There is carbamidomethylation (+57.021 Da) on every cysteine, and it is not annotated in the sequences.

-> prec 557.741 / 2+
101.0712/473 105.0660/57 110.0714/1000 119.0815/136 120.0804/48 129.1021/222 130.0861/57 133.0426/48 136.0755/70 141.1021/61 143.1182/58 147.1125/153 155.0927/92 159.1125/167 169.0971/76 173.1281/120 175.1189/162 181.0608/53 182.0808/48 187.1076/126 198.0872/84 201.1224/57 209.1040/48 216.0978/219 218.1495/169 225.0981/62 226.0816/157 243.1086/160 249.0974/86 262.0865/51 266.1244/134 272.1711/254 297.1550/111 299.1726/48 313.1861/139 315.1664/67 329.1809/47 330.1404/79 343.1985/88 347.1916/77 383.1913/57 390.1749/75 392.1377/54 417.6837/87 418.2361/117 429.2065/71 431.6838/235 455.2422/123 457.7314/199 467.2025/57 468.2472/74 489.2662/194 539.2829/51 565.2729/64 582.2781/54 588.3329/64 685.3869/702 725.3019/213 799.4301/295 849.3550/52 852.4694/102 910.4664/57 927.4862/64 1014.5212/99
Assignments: y1 at 182.0808, y3 at 390.1749, y7 at 849.3550, b2 at 266.1244, b5 at 565.2729, b6 at 725.3019, b7^2 at 431.6838, b8^2 at 467.2025, b2-NH3 at 249.0974, Imm-Q at 101.0712, Imm-H at 110.0714, Imm-C(cam) at 133.0426, Imm-Y at 136.0755
What it could be:
1. HQADICHAY: 50%
2. another sequence or form: 50%
Neutral mass: 1113.467 Da

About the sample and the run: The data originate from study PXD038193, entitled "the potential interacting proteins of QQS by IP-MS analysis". The analysed material came from Arabidopsis thaliana. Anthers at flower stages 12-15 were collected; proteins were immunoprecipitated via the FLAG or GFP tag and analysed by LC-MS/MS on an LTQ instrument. Sample conditions: material: anthers; time: flower stage 12-15; genotype: wild type; extract: anti-FLAG immunoprecipitation. Enzyme: trypsin. Note that the data were acquired on LTQ with HCD fragmentation.